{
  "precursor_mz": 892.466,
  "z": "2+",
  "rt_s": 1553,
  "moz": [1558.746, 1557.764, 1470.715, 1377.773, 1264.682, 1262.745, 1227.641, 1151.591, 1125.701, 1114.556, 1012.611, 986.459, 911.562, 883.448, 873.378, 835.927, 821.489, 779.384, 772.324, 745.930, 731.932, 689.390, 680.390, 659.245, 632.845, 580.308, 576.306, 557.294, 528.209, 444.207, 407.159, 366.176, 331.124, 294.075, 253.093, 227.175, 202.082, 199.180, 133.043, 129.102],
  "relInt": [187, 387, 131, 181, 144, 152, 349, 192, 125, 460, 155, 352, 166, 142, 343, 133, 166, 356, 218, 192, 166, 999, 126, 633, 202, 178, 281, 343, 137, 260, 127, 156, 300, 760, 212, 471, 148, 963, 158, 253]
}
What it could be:
  LLSNELKLTLHDLC(cam)D (confident, 99%)
Elemental formula: C77H130N20O26S | Bond coverage: 12 of 14 | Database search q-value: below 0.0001 | From protein: Isoform 3 of Tropomyosin alpha-3 chain (TPM3, P06753-3) | Taxon: Homo sapiens | Neutral mass: 1782.917 Da | Residues the ladder does not order: N4-E5, C14-D15
Annotated peaks: 294.075 [y2] | 407.159 [y3] | 659.245 [y5] | 772.324 [y6] | 873.378 [y7] | 986.459 [y8] | 1114.556 [y9] | 1227.641 [y10] | 1470.715 [y12] | 1557.764 [y13] | 779.384 [y13++] | 835.927 [y14++] | 227.175 [b2] | 557.294 [b5] | 911.562 [b8] | 1012.611 [b9] | 1262.745 [b11] | 1377.773 [b12] | 689.390 [b12++] | 745.930 [b13++] | 680.390 [b12-H2O++] | 199.180 [a2] | 202.082 [internal-SN] | 253.093 [internal-HD] | 331.124 [internal-SNE] | 366.176 [internal-LHD] | 444.207 [internal-LSNE] | 133.043 [C(cam) immonium]

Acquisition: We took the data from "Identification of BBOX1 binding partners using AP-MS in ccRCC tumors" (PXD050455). Sample origin: Homo sapiens. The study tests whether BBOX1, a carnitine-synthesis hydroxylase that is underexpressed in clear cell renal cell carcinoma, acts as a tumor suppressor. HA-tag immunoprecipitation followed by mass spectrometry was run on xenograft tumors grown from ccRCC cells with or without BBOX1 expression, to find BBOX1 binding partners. Recorded for this sample: material: cell-derived xenograft tumor; extract: HA-agarose immunoprecipitate, tryptic digest. The protease here was trypsin. Spectra from Q Exactive HF, fragmentation method HCD.